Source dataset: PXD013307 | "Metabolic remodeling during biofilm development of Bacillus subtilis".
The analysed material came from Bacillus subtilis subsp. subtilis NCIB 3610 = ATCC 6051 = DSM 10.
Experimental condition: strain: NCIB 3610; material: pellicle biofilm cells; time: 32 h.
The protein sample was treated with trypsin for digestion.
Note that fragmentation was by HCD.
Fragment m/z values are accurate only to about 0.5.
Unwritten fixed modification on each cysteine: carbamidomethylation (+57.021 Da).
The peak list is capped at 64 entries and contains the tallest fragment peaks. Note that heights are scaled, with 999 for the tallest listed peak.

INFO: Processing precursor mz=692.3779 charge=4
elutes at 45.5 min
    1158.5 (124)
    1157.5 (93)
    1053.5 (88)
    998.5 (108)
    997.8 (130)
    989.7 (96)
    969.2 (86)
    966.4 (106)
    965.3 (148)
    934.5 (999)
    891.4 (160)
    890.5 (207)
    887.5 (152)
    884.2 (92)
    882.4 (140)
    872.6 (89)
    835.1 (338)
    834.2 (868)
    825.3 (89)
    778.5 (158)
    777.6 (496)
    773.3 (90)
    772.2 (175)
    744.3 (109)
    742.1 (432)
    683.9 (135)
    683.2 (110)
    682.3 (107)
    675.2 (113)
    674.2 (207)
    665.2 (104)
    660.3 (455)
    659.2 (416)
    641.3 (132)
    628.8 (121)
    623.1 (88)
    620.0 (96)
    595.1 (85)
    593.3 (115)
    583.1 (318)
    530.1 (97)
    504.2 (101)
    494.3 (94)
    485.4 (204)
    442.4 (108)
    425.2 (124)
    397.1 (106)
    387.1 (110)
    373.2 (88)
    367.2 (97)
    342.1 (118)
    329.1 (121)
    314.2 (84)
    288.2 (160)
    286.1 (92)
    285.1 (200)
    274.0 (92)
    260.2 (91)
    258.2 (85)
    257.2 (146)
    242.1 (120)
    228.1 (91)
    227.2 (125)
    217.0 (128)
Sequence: HFSASEIQSLIAPRPHLSLVGVHDR 0.99
PTMs: none
Molecular formula: C123H196N38O35
Precursor error: +3.6 ppm
Matched intensity: 36%
Protein's organism: Bacillus subtilis
Measured neutral mass: 2765.482 Da
Residues the ladder does not order: H1-F2, S3-S5, Q8-S9, P13-L17, S18-L19, G21-R25
Fragment ions:
834.2: y15++
777.6: y14++
742.1: y13++
659.2: b6
583.1: y5
890.5: y16++
285.1: b2
772.2: b7
882.4: y8
997.8: y18++
425.2: b4-H2O
682.3: y6
665.2: y6-NH3
530.1: b5
494.3: b9++
773.3: b7 M+1